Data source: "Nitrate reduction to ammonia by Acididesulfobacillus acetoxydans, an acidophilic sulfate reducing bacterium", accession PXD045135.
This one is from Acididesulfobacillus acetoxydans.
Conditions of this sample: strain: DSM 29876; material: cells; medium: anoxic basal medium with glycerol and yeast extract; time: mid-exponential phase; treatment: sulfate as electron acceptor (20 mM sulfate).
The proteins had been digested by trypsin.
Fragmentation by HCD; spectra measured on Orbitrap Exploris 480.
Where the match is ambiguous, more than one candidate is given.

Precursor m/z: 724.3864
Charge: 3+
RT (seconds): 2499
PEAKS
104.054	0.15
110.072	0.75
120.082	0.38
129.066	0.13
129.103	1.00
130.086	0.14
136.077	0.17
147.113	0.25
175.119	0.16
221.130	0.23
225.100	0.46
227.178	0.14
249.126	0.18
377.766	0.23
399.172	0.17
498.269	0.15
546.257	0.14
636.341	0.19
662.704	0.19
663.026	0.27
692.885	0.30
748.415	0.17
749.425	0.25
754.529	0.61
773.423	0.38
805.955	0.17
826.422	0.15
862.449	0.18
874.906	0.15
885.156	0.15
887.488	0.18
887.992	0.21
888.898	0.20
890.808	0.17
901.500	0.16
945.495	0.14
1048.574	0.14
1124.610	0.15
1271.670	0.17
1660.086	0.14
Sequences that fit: {"AGGPDYLLLFTQAKSVSEKF": "90%"}
Modified residues: none
Molecular formula: C101H155N23O30
Explained intensity: 24%
Source protein: L-glutamate gamma-semialdehyde dehydrogenase (DEACI_1914, A0A8S0X513)
Protein's organism: Acididesulfobacillus acetoxydans
Observed mass: 2170.137 Da
Residues the ladder does not order: A1-G2, G3-D5, T11-F20
Fragment annotation:
imm(F): 120.082
b2: 129.066
imm(Y): 136.077
y11 2+: 636.341
y12 2+: 692.885
y13 2+: 749.425
y14 2+: 805.955
y15 2+: 887.488
y15 2+ M+1: 887.992
y10: 1124.610
y11: 1271.670